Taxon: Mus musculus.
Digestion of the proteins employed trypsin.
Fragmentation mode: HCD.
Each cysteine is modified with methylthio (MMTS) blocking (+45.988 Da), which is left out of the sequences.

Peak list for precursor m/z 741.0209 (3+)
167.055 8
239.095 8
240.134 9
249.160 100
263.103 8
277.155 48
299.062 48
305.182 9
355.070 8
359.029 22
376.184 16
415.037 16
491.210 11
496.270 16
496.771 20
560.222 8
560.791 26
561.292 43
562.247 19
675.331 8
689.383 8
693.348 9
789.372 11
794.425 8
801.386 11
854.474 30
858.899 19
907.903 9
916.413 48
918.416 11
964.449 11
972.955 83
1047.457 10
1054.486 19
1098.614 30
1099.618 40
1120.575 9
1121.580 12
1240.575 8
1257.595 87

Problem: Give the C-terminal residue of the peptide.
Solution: It is lysine (K).

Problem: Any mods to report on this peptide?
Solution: None to report.

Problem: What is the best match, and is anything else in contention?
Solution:
1. LYLDDSEKPLEENLADNDK [high, 99%]

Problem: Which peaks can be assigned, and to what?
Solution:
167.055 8 ?
239.095 8 ?
240.134 9 ?
249.160 100 a2
263.103 8 ?
277.155 48 b2
299.062 48 ?
305.182 9 ?
355.070 8 ?
359.029 22 ?
376.184 16 y3
415.037 16 ?
491.210 11 y4
496.270 16 ?
496.771 20 ?
560.222 8 ?
560.791 26 ?
561.292 43 ?
562.247 19 y5
675.331 8 y6
689.383 8 ?
693.348 9 y12^2
789.372 11 y7
794.425 8 ?
801.386 11 y14^2
854.474 30 ?
858.899 19 y15^2
907.903 9 y16-NH3^2
916.413 48 y16^2
918.416 11 y8
964.449 11 ?
972.955 83 y17^2
1047.457 10 y9
1054.486 19 y18^2
1098.614 30 ?
1099.618 40 ?
1120.575 9 ?
1121.580 12 ?
1240.575 8 y11-NH3
1257.595 87 y11
Likely also present: RLEAELAAHEPAIQGVLDTGK [z=3] - y3 305.182, y7 689.383, b8 854.474, y11 1098.614, b10 1120.575